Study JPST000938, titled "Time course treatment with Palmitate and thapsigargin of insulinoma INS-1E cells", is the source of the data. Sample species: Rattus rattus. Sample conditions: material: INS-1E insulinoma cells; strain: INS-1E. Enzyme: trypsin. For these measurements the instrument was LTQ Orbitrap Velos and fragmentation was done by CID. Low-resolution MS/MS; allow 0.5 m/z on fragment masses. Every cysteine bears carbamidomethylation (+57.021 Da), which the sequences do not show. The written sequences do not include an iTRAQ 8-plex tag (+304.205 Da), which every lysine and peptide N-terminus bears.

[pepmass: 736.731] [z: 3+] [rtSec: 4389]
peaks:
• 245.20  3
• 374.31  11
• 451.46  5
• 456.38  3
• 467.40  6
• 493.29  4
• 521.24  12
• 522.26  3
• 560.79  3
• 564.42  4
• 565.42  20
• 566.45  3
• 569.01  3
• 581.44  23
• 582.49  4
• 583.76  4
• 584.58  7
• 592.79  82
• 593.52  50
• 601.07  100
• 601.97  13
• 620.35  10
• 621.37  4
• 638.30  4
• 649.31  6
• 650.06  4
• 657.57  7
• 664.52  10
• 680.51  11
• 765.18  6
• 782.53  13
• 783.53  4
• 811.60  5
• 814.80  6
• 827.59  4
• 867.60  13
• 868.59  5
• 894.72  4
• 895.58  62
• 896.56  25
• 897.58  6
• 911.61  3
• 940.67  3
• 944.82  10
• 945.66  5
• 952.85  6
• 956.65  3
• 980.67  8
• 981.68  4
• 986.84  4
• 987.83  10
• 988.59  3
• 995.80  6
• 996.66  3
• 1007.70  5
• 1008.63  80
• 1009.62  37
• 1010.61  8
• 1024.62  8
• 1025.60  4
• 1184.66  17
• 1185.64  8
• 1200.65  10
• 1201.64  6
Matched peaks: [(601.07, "y7 2+"), (1008.63, "b7"), (895.58, "b6"), (1009.62, "b7 M+1"), (896.56, "b6 M+1"), (565.42, "y2"), (782.53, "b5"), (867.60, "a6"), (1200.65, "y7"), (664.52, "y3"), (620.35, "b3-H2O"), (980.67, "a7"), (657.57, "y8 2+"), (1201.64, "y7 M+1"), (811.60, "y4"), (451.46, "y1"), (783.53, "b5 M+1"), (638.30, "b3"), (621.37, "b3-H2O M+1"), (940.67, "y5"), (566.45, "y2 M+1")]
Sequences that fit: {"AFDSGIIPM[Dioxidation]EFVNK": "highly likely, 90%"}
Modified residues: dioxidation on M9; Chemical formula: C86[13C]14H158N22[15N]2O29S; Protein: ATP-citrate synthase (Acly, P16638); Position in protein: 948-961; Measured neutral mass: 2207.171 Da